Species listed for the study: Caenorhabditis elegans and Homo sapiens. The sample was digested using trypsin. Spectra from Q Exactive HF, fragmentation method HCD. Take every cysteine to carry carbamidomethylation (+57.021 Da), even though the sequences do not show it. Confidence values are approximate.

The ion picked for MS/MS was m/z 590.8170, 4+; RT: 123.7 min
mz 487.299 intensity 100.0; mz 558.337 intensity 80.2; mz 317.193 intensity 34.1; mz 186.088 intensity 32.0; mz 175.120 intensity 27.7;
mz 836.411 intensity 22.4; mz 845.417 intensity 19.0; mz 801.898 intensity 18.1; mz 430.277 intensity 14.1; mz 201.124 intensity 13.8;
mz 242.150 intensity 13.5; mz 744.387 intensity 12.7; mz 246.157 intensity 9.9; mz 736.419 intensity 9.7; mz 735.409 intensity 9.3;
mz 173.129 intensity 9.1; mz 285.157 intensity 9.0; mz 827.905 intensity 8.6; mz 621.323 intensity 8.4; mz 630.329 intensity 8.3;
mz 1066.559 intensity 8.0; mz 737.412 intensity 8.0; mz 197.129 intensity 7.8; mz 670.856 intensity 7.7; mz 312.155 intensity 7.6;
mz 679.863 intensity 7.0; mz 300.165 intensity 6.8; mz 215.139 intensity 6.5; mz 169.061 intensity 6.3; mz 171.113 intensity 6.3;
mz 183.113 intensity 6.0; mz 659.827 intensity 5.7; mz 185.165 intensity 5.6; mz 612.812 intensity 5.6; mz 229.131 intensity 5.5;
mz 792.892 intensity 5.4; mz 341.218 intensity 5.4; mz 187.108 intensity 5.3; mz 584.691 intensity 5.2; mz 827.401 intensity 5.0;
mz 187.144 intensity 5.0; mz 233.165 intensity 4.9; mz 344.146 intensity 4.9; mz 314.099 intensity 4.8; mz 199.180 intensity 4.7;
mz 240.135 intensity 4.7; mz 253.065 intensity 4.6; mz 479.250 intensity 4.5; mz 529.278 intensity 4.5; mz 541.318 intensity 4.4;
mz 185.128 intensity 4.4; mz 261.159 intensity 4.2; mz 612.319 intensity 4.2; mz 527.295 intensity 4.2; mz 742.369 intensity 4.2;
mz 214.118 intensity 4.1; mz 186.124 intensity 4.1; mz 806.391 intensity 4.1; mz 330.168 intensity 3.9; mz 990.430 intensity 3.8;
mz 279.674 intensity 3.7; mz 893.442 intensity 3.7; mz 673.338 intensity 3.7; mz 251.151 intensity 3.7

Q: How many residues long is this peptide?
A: Length: 23 residues.

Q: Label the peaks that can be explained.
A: {"175.120": "y1 +R", "246.157": "y2 +A", "317.193": "y3 +A", "430.277": "y4 +L", "487.299": "y5 +G", "558.337": "y6 +A", "279.674": "y6 2+", "186.088": "b2 +AN", "285.157": "b3 +V", "529.278": "b10 2+", "630.329": "b12 2+ +TT", "679.863": "b13 2+ +V", "744.387": "b14 2+ +E", "801.898": "b15 2+ +D", "845.417": "b16 2+ +S", "229.131": "y2-NH3", "300.165": "y3-NH3", "541.318": "y6-NH3", "169.061": "b2-NH3", "621.323": "b12-H2O 2+", "670.856": "b13-H2O 2+", "792.892": "b15-H2O 2+", "836.411": "b16-H2O 2+", "893.442": "b17-NH3 2+", "171.113": "int(GL)", "173.129": "int(TV-CO)", "183.113": "int(TV-H2O)", "185.128": "int(LA)", "186.124": "int(NV-CO)", "201.124": "int(TV)", "214.118": "int(NV)", "242.150": "int(LAG)", "251.151": "int(LH)", "312.155": "int(TVE-H2O)", "330.168": "int(TVE)", "341.218": "int(NLL)", "344.146": "int(VED)"}

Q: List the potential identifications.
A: ANVGNLLHTHTTVEDSLAGLAAR
Probability: 99%

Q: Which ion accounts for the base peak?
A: Ion y5 is the peak at m/z 487.299: the last 5 residues (GLAAR), charge 1+.

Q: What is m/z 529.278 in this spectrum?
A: The ion observed at m/z 529.278 is b10 2+. It represents the first 10 residues (ANVGNLLHTH), charge 2+.

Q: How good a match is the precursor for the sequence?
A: Calculation gives m/z 590.8134, hence an error of +6.1 ppm.